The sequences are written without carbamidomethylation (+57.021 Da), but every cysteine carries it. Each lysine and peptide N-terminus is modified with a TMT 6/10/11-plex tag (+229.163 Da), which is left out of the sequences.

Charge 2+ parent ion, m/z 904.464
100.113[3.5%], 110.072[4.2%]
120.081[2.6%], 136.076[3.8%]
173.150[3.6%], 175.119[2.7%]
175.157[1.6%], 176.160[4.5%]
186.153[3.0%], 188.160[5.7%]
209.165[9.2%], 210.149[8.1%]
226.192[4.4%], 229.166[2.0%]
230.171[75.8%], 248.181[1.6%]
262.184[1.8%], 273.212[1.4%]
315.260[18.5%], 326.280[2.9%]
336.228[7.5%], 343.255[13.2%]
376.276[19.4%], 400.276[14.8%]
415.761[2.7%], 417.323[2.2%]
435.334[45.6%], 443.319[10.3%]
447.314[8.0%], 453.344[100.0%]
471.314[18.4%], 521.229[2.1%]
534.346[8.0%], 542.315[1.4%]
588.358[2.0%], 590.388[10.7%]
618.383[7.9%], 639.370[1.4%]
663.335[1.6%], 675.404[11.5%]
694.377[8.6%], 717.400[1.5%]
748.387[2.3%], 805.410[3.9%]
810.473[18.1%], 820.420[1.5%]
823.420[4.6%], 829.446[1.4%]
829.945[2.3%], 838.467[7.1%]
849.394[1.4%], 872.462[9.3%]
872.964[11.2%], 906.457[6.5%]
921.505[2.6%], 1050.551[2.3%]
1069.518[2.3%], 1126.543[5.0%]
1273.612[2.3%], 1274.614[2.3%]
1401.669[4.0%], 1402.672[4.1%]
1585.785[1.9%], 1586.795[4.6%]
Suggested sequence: IGAFGYM(ox)ECSAK - near certain
Calculated mass: 1806.9050 Da
Bond coverage: 11 of 11
Source protein: Transforming protein RhoA (Rhoa, Q9QUI0)
Taxon: Mus musculus
Precursor neutral mass: 1806.913 Da
Residues the ladder does not order: none
Peak annotations:
100.113[3.5%] ?, 110.072[4.2%] ?
120.081[2.6%] imm. F, 136.076[3.8%] imm. Y
173.150[3.6%] ?, 175.119[2.7%] ?
175.157[1.6%] ?, 176.160[4.5%] ?
186.153[3.0%] ?, 188.160[5.7%] ?
209.165[9.2%] ?, 210.149[8.1%] ?
226.192[4.4%] ?, 229.166[2.0%] ?
230.171[75.8%] cleaved tag, 248.181[1.6%] ?
262.184[1.8%] ?, 273.212[1.4%] ?
315.260[18.5%] a1, 326.280[2.9%] ?
336.228[7.5%] ?, 343.255[13.2%] b1
376.276[19.4%] y1, 400.276[14.8%] b2
415.761[2.7%] ?, 417.323[2.2%] ?
435.334[45.6%] ?, 443.319[10.3%] a3
447.314[8.0%] y2, 453.344[100.0%] ?
471.314[18.4%] b3, 521.229[2.1%] ?
534.346[8.0%] y3, 542.315[1.4%] ?
588.358[2.0%] ?, 590.388[10.7%] a4
618.383[7.9%] b4, 639.370[1.4%] ?
663.335[1.6%] ?, 675.404[11.5%] b5
694.377[8.6%] y4, 717.400[1.5%] ?
748.387[2.3%] ?, 805.410[3.9%] y5-H2O
810.473[18.1%] a6, 820.420[1.5%] ?
823.420[4.6%] y5, 829.446[1.4%] ?
829.945[2.3%] ?, 838.467[7.1%] b6
849.394[1.4%] ?, 872.462[9.3%] parent-CH4SO++
872.964[11.2%] parent-CH4SO++ 13C, 906.457[6.5%] y6-CH4SO
921.505[2.6%] b7-CH4SO, 1050.551[2.3%] b8-CH4SO
1069.518[2.3%] y7-CH4SO, 1126.543[5.0%] y8-CH4SO
1273.612[2.3%] y9-CH4SO, 1274.614[2.3%] y9-CH4SO 13C
1401.669[4.0%] y11-CH4SO, 1402.672[4.1%] y11-CH4SO 13C
1585.785[1.9%] ?, 1586.795[4.6%] ?

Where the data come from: Material from Mus musculus was analysed. Experimental condition: material: skeletal muscle. Peptides were generated by digestion with trypsin. Analysis was carried out on Q Exactive HF.